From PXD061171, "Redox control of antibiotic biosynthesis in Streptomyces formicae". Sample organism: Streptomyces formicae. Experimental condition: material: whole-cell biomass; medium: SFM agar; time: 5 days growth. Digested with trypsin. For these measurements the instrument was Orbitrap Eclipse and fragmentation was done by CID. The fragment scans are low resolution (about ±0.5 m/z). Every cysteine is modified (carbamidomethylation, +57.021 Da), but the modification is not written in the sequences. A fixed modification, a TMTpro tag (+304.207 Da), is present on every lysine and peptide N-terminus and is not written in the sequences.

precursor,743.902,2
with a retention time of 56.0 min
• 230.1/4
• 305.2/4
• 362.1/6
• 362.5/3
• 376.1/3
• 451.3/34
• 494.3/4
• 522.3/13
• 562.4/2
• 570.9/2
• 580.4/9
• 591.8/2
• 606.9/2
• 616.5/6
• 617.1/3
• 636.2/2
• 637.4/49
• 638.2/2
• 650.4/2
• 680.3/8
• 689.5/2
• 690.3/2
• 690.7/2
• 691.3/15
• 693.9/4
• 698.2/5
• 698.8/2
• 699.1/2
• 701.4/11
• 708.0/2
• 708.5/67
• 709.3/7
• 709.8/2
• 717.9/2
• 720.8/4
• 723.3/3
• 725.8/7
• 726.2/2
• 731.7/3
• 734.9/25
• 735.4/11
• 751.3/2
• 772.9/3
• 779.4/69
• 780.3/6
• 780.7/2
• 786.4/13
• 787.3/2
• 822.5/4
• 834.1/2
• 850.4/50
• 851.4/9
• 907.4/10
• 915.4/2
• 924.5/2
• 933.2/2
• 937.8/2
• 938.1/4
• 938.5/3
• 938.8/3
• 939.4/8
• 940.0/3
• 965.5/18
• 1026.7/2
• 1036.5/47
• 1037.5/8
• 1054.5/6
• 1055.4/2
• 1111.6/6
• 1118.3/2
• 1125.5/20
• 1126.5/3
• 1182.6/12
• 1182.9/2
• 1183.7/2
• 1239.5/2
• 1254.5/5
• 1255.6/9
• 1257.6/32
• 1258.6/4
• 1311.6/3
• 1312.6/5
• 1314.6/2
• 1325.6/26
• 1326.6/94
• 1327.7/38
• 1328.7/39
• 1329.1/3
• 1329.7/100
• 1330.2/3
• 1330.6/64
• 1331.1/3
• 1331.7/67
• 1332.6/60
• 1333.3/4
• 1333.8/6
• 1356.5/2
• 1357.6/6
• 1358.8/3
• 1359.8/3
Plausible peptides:
1) GCWAAGEK (confidence 99%)
Share of listed intensity explained: 37%; Bond coverage: 7 of 7; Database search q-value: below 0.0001; From protein: Putative oxidoreductase (Putative secreted protein) (KY5_7082, A0A291QJV4); Location: 356-363; Precursor neutral mass: 1485.789 Da
Identified fragments:
451.3: y1 +K
580.4: y2 +E
637.4: y3 +G
708.5: y4 +A
779.4: y5 +A
965.5: y6 +W
1125.5: y7 +C
522.3: b2 +GC
850.4: b5 +WAA
907.4: b6 +G
1036.5: b7 +E
562.4: y2-H2O
494.3: a2
680.3: a3
734.9: parent-H2O++
638.2: y3 isotope
709.3: y4 isotope
780.3: y5 isotope
851.4: b5 isotope
1037.5: b7 isotope
1126.5: y7 isotope